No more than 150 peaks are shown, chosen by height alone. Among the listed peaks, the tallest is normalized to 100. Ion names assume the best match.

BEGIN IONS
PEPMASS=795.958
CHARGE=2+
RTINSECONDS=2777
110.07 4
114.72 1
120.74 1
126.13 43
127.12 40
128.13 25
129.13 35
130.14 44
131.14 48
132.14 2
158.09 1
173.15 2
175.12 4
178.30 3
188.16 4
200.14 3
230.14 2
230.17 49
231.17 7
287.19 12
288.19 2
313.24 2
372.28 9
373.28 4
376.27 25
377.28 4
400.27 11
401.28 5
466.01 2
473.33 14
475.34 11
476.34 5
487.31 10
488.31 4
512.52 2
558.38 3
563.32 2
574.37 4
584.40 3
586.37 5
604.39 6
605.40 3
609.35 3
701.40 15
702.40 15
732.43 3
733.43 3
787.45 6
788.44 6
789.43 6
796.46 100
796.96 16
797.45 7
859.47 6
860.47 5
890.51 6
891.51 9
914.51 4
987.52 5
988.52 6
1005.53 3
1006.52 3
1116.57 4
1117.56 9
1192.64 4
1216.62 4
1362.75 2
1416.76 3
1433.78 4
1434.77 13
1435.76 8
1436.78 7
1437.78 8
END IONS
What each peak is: 126.13 is tag reporter; 127.12 is tag reporter; 128.13 is tag reporter; 129.13 is tag reporter; 130.14 is tag reporter; 131.14 is tag reporter; 132.14 is tag reporter 13C; 230.17 is intact tag; 231.17 is intact tag 13C; 287.19 is b1; 288.19 is b1 13C; 372.28 is a2; 373.28 is a2 13C; 376.27 is y1; 377.28 is y1 13C; 400.27 is b2; 401.28 is b2 13C; 475.34 is y2; 476.34 is y2 13C; 487.31 is b3; 488.31 is b3 13C; 586.37 is b4; 604.39 is y3; 701.40 is b5; 732.43 is y4; 787.45 is parent-NH3^2+; 859.47 is b7; 860.47 is b7 13C; 890.51 is y6; 987.52 is b8; 1005.53 is y7; 1006.52 is y7 13C; 1116.57 is b9
Rank 1: (tmt)-GLSVDSAQEVK(tmt) (confident, 99%)
Molecular formula: C63[13C]8H121N15[15N]2O23
Theoretical neutral mass: 1589.9030 Da
Neutral mass: 1589.901 Da

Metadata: Organisms in this study: Homo sapiens and Mus musculus. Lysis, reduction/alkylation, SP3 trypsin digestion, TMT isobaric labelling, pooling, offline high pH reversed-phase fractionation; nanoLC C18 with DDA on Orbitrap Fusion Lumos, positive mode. Sample conditions: method: TMT isobaric labelling, high pH reversed-phase fractionation, nanoLC-MS/MS DDA; fraction: fraction 10. Digestion was done with trypsin. Which fragmentation method? HCD.